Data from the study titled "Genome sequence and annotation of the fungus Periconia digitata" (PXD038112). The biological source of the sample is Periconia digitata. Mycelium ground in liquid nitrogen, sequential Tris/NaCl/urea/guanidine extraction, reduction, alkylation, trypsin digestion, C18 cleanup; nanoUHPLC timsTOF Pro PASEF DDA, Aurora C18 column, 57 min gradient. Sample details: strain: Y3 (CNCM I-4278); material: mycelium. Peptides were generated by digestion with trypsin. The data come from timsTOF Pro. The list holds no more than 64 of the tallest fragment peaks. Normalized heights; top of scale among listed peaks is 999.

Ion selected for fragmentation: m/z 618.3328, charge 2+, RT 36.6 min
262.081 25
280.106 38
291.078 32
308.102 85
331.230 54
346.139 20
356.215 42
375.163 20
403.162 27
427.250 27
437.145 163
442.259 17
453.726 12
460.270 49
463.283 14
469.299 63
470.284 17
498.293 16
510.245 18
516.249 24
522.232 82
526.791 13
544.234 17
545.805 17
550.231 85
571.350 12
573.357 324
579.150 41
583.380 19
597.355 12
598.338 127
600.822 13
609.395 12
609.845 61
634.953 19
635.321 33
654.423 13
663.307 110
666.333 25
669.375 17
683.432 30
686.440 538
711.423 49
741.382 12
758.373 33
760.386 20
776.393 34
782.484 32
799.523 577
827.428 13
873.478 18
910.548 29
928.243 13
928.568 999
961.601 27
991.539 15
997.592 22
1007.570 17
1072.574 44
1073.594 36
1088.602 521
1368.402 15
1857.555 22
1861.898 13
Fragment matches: y3 (331.23), y4 (460.27), y5 (573.36), y6 (686.44), y7 (799.52), y8 (928.57), y9 (1088.60), b2 (308.10), b3 (437.15), b4 (550.23), b5 (663.31), b6 (776.39), y4-18 (442.26), y7-17 (782.48), y8-18 (910.55), b6-18 (758.37), a2 (280.11), a4 (522.23), a5 (635.32), internal EII (356.22), internal C(+57.02)EI (403.16), internal LELA (427.25), internal EIIL (469.30)
Rank 1: FC(+57.02)EIILELAK
P(correct): 0.99
Theoretical neutral mass: 1234.6631 Da
Matched intensity: 80%
Bonds covered: 7 of 9
Source protein: AB hydrolase-1 domain-containing protein (PDIGIT_LOCUS2504, A0A9W4XQY7)
Location: 245-254
Taxon: Periconia digitata
Observed mass: 1234.651 Da